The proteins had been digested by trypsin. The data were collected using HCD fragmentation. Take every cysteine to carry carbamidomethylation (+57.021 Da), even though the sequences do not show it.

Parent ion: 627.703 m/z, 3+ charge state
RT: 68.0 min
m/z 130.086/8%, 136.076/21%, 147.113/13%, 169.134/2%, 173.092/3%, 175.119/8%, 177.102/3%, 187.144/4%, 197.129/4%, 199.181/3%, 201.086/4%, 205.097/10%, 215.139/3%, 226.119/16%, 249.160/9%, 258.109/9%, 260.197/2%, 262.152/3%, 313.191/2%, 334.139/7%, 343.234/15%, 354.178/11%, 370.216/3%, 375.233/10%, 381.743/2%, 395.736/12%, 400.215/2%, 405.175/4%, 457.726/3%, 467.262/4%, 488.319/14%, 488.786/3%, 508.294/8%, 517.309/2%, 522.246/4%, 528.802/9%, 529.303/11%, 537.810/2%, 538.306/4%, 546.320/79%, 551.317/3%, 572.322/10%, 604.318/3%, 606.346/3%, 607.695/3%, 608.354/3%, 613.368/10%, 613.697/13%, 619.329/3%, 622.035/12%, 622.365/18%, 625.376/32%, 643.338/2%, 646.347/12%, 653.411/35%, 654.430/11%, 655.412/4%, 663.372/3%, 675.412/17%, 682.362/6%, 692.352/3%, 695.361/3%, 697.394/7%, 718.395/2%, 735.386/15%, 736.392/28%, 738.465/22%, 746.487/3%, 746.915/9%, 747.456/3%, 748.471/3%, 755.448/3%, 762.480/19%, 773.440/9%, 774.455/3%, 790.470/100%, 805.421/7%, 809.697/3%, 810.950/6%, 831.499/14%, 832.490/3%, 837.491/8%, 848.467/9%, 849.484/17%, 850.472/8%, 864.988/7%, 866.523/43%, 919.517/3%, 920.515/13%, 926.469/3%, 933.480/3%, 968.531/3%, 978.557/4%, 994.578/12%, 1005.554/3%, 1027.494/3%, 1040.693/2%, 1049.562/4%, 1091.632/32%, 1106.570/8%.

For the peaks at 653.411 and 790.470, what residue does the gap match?
Spacing 137.059 -> histidine (H), residue mass 137.059.

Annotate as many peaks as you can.
175.119 is y1 | 262.152 is y2 | 375.233 is y3 | 488.319 is y4 | 625.376 is y5 | 313.191 is y5²⁺ | 738.465 is y6 | 866.523 is y7 | 994.578 is y8 | 1091.632 is y9 | 546.320 is y9²⁺ | 370.216 is b3 | 653.411 is b6 | 790.470 is b7 | 395.736 is b7²⁺ | 508.294 is b9²⁺ | 572.322 is b10²⁺ | 697.394 is b12²⁺ | 608.354 is y5-NH3 | 849.484 is y7-NH3 | 488.786 is y8-H2O²⁺ | 537.810 is y9-NH3²⁺ | 177.102 is b3-NH3²⁺ | 773.440 is b7-NH3 | 622.035 is precursor-NH3³⁺ | 226.119 is internal-PQ | 354.178 is internal-PQQ | 467.262 is internal-PQQL | 604.318 is internal-PQQLH | 622.365 is precursor-NH3³⁺ 13C

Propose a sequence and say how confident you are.
[Carbamyl]-GLRGLLHPQQLHLLSR
Confidence: almost certain, 99%
Not ruled out: none close